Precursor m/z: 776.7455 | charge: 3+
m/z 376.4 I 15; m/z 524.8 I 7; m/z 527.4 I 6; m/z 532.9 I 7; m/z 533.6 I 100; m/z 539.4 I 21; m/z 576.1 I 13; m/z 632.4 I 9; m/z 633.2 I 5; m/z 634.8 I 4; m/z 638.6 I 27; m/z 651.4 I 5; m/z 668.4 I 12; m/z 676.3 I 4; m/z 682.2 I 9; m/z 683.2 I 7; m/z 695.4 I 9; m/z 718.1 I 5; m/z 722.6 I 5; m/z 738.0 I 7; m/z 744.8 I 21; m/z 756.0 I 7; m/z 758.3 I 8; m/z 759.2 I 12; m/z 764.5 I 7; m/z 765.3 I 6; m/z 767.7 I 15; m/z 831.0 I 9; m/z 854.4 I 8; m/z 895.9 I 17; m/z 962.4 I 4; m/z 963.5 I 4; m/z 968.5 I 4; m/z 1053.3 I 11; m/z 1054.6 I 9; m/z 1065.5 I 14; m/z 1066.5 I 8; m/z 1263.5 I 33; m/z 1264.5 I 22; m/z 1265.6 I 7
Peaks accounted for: {"376.4": "y1", "539.4": "y2", "668.4": "y3", "854.4": "y4", "968.5": "y5", "1065.5": "y6", "533.6": "y6^2", "638.6": "y8^2", "695.4": "y9^2", "1053.3": "b10", "527.4": "b10^2", "576.1": "b11^2", "1263.5": "b12", "632.4": "b12^2", "738.0": "b14^2", "831.0": "b15^2", "895.9": "b16^2", "651.4": "y3-NH3", "1066.5": "y6+i", "1264.5": "b12+i"}
Peptide call: GVSSPDHIFLPIPNWEYK[TMT6plex]
Certainty: firm
PTMs: a TMT 6/10/11-plex tag on K18; Theoretical neutral mass: 2327.2153 Da; Explained intensity: 69%; Cleavages seen: 9 of 17; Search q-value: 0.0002; Protein match: Integrin alpha-V (Itgav, P43406); Residues: 776-793; Species: Mus musculus; Precursor neutral mass: 2327.215 Da; Stretches of unproven order: G1-F9

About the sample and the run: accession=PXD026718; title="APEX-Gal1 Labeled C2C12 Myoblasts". The biological material was derived from Mus musculus. Sample conditions: strain: C2C12; material: myoblast cells; treatment: APEX-galectin-1 proximity labeling; extract: streptavidin enrichment of biotinylated proteins. For digestion, trypsin was used. How were the spectra acquired? On Orbitrap Fusion, using CID. Fragment tolerance: 0.5 m/z.